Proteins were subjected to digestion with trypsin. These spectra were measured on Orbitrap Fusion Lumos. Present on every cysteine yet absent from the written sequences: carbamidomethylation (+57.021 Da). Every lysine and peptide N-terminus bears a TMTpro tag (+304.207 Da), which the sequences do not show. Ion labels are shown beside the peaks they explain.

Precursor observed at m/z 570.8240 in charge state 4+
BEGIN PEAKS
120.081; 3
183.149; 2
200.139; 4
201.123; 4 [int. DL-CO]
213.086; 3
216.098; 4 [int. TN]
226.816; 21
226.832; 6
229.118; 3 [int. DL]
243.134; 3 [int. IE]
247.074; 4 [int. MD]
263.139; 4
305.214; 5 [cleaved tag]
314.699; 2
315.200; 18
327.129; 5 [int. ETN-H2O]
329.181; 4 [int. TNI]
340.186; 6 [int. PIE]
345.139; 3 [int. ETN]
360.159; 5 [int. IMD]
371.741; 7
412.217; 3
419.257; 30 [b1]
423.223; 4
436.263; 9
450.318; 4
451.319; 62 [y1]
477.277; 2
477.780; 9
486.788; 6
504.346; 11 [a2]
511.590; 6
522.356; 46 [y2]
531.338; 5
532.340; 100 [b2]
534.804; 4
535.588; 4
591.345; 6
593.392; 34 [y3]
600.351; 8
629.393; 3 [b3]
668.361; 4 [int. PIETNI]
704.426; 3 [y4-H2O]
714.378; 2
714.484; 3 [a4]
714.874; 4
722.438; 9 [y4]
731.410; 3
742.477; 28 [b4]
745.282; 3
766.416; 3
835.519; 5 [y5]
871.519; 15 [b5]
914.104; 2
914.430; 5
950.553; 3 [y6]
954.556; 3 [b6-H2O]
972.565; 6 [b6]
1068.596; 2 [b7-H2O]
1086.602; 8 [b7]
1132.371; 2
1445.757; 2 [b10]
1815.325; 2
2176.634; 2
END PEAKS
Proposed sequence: NLPIETNIMDLEAAK (0.99)
Molecular formula: C88[13C]14H172N20[15N]4O31S | Explained intensity: 72% | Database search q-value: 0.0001 | Precursor neutral mass: 2279.267 Da